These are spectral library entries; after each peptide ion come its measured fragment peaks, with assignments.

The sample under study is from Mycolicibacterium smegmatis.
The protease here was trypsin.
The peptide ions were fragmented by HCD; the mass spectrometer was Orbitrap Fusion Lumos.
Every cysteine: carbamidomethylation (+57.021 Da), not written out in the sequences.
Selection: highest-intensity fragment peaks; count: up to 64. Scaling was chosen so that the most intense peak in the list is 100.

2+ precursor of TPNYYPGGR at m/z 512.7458
129.102/11,
136.075/16 <Imm-Y>,
171.112/28 <a2>,
187.143/8,
193.611/5 <y4(2+)>,
199.107/26 <b2>,
212.102/24 <int. PN>,
216.097/6,
226.081/6,
244.092/7,
250.117/15 <int. NY-CO>,
278.112/8 <int. NY>,
313.149/4 <b3>,
369.186/4 <y4-NH3>,
375.165/10 <int. PNY>,
386.213/100 <y4>,
392.213/7,
441.175/5 <int. NYY>,
448.218/11 <a4>,
462.221/48 <y8(2+)>,
476.210/8 <b4>,
493.207/8,
504.231/10 <parent-NH3(2+)>,
549.276/54 <y5>,
621.265/3 <b5-H2O>,
652.365/7,
688.374/6,
712.339/50 <y6>,
780.423/6,
787.440/4,
809.358/8 <y7-NH3>,
826.381/50 <y7>,
919.450/3
Assignment confidence: almost certain

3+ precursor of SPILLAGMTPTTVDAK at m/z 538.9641
157.097/12 <a2>,
178.223/23,
183.149/11 <int. PI-CO>,
185.091/10 <b2>,
199.107/9 <int. TP>,
199.180/11 <int. IL-CO>,
211.143/6 <int. PI>,
218.149/48 <y2>,
227.175/8 <int. IL>,
273.544/5,
298.175/15 <b3>,
298.973/5,
300.155/6 <int. TPT>,
333.176/12 <y3>,
366.199/49 <y7(2+)>,
381.213/6,
393.248/7 <b4-H2O>,
408.220/6,
411.259/19 <b4>,
432.244/11 <y4>,
437.312/6 <int. PILL>,
476.935/5,
497.944/6,
514.249/27 <int. PTTVD>,
524.342/13 <b5>,
533.291/24 <y5>,
609.282/10,
634.337/26 <y6>,
634.392/24 <b7-H2O>,
644.323/10,
652.402/28 <b7>,
713.373/10 <y7-H2O>,
731.390/100 <y7>,
765.431/9 <b8-H2O>,
783.437/12 <b8>,
832.445/13 <y8>,
863.458/13,
1073.522/10 <y11-H2O>,
1488.721/8
Assignment confidence: almost certain